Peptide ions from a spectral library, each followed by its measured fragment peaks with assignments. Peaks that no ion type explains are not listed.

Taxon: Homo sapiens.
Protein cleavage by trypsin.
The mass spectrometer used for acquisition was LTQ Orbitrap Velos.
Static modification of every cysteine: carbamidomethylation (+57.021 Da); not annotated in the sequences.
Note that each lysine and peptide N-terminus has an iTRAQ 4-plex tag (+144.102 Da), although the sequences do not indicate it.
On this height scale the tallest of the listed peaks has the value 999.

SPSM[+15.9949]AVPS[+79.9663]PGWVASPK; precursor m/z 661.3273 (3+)
145.108 87 whole tag
159.092 301 immonium W
265.059 83 internal PS[+79.9663]
291.216 323 y1
388.269 899 y2
403.165 77 internal PSM[+15.9949]A
419.133 65 internal PS[+79.9663]PG
475.301 313 y3
528.328 147 y4-H2O
546.337 607 y4
570.302 101 b5-CH4SO
576.322 65 y10-H3PO4(2+)
606.304 205 a5
634.300 607 b5
645.409 394 y5
669.371 146 b6-CH4SO
705.373 167 a6
733.369 999 b6
Estimated confidence: 0.98

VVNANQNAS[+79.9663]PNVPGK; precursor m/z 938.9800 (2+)
145.109 832 whole tag
216.183 331 a1
244.179 670 b1
291.216 999 y1
343.248 235 b2
348.238 581 y2
427.280 122 y3-H2O
429.297 113 a3
457.290 754 b3
500.333 122 a4
528.328 464 b4
544.360 264 y4
642.371 263 b5
755.457 191 y6
770.430 134 b6
Estimated confidence: 0.99

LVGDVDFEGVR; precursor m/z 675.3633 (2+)
112.087 82 immonium R-NH3
120.081 212 immonium F
129.102 76 internal VG-CO
145.108 785 whole tag
157.098 62 internal VG
158.093 309 y1-NH3
175.119 999 y1
215.103 68 internal DV
230.199 245 a1
235.107 68 internal DF-CO
258.194 393 b1
263.102 65 internal DF
272.124 79 internal VGD
277.118 62 internal FE
314.184 114 y3-NH3
331.209 413 y3
334.141 84 internal FEG
529.311 314 b4
607.320 702 y5
743.409 165 b6
821.416 275 y7
993.469 63 y9
Estimated confidence: 0.99

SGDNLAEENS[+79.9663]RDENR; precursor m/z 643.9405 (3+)
145.109 43 whole tag
175.119 102 y1
204.146 34 a1
232.141 47 b1
272.136 40 y2-NH3
289.162 183 b2
345.170 29 y5(2+)
400.194 30 y3-H2O
404.190 158 b3
418.205 113 y3
436.703 110 y7-H3PO4(2+)
518.233 203 b4
533.231 38 y4
601.266 47 y10-H3PO4(2+)
603.322 42 a5
611.281 999 precursor-H3PO4(3+)
631.317 159 b5
702.355 91 b6
707.820 85 b12-H3PO4(2+)
714.827 196 y12-H3PO4(2+)
772.340 82 b13-H3PO4(2+)
800.852 90 y14-H3PO4(2+)
829.363 32 b14-H3PO4(2+)
831.397 60 b7
Estimated confidence: 0.99